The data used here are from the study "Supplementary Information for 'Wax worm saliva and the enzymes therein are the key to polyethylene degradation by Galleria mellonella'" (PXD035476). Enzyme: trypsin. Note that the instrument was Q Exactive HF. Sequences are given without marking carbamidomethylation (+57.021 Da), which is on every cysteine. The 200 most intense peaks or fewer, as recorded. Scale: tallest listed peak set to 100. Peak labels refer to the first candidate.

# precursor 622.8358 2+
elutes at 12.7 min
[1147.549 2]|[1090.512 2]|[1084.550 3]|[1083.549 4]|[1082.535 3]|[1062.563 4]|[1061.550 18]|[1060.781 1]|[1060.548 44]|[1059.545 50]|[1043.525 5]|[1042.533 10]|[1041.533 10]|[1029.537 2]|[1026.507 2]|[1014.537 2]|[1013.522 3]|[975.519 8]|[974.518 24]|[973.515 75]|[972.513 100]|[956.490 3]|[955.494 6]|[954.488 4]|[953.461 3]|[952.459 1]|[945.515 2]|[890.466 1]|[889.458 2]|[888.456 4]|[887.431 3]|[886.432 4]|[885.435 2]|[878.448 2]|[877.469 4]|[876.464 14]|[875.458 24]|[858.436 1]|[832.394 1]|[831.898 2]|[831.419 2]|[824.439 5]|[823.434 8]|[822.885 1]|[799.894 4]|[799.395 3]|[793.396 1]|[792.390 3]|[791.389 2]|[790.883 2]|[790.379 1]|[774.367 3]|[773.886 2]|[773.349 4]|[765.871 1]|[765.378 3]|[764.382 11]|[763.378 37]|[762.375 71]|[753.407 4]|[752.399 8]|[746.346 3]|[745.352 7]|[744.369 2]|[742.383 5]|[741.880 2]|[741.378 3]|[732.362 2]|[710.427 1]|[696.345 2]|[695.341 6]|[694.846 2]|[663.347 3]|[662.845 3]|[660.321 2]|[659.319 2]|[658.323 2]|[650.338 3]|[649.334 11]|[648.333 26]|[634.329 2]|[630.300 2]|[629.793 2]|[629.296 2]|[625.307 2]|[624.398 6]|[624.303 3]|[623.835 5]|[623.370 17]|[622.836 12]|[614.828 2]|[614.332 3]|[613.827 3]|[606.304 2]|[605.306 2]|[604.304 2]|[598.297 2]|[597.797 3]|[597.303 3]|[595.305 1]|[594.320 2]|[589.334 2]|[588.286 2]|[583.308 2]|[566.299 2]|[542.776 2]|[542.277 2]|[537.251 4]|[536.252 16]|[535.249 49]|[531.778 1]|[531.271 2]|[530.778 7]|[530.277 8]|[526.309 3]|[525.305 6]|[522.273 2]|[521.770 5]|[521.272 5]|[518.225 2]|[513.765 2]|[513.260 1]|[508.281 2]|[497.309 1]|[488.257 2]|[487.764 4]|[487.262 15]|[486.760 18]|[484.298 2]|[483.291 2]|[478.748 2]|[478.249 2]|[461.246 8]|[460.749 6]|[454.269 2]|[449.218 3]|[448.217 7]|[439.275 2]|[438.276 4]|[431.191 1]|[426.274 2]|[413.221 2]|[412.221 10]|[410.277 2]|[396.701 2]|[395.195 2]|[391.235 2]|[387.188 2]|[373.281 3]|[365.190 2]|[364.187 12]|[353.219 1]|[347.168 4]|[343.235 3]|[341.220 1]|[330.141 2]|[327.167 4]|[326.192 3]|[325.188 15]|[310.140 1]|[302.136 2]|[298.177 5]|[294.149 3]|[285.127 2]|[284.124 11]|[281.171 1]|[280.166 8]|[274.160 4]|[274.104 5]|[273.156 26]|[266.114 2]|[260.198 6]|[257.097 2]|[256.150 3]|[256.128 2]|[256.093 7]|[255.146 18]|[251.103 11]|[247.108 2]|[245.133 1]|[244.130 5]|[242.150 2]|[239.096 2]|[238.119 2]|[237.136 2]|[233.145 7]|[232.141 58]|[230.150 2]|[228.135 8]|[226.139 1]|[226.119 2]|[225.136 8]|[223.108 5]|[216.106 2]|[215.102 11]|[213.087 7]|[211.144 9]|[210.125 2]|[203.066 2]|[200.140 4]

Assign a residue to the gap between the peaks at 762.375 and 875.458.
The gap is 113.083, which matches leucine or isoleucine (L/I), residue mass 113.084.

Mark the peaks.
y9 at 972.51; y9 isotope at 973.52; y7 at 762.38; y2 at 232.14; y10 at 1059.55; y5 at 535.25; y10 isotope at 1060.55; y7 isotope at 763.38; b3 at 273.16; y6 at 648.33; y8 at 875.46; y9 2nd isotope at 974.52; b3-H2O at 255.15; y10 2nd isotope at 1061.55; y9++ at 486.76; y5 isotope at 536.25; internal-PIN at 325.19; y9++ isotope at 487.26; y8 isotope at 876.46; prec++ at 622.84; y7 2nd isotope at 764.38; y6 isotope at 649.33; y10-H2O at 1041.53; internal-SPIN at 412.22; y10-H2O isotope at 1042.53; internal-PI at 211.14; internal-SPI-H2O at 280.17; y9 3rd isotope at 975.52; y10++ at 530.28; internal-IN at 228.14; y10++ isotope at 530.78; y7-NH3 at 745.35; internal-TDG-H2O at 256.09; y4 at 448.22; y2 isotope at 233.15; internal-PINIS at 525.31; y9-NH3 at 955.49; internal-SPI at 298.18; y10-H2O++ at 521.27; y10-H2O++ isotope at 521.77; internal-TDG at 274.10; y8 2nd isotope at 877.47; internal-PINI at 438.28; b3 isotope at 274.16; y5 2nd isotope at 537.25; y3 at 347.17; internal-IN-CO at 200.14; y9++ 2nd isotope at 487.76; y10 3rd isotope at 1062.56; y9-NH3 isotope at 956.49; y6 2nd isotope at 650.34; internal-PIN isotope at 326.19; b10 at 1013.52; prec-H2O++ isotope at 614.33; y4 isotope at 449.22; y7 3rd isotope at 765.38; internal-PINIS isotope at 526.31; b3-H2O isotope at 256.15; prec-H2O++ at 613.83; internal-SPIN isotope at 413.22; y10-H2O++ 2nd isotope at 522.27; b5 at 483.29; y5-NH3 at 518.23; b3-NH3 at 256.13; y11++ at 594.32; y9-NH3++ at 478.25; y3-NH3 at 330.14; y9-NH3++ isotope at 478.75; internal-KSPI at 426.27; internal-PINI isotope at 439.28; internal-TDG-H2O isotope at 257.10; y7-H2O at 744.37; b7 at 710.43; internal-INI at 341.22; internal-SPI-H2O isotope at 281.17; y8-NH3 at 858.44; y4-NH3 at 431.19

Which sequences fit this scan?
{"GKSPINISTDGR": "99%"}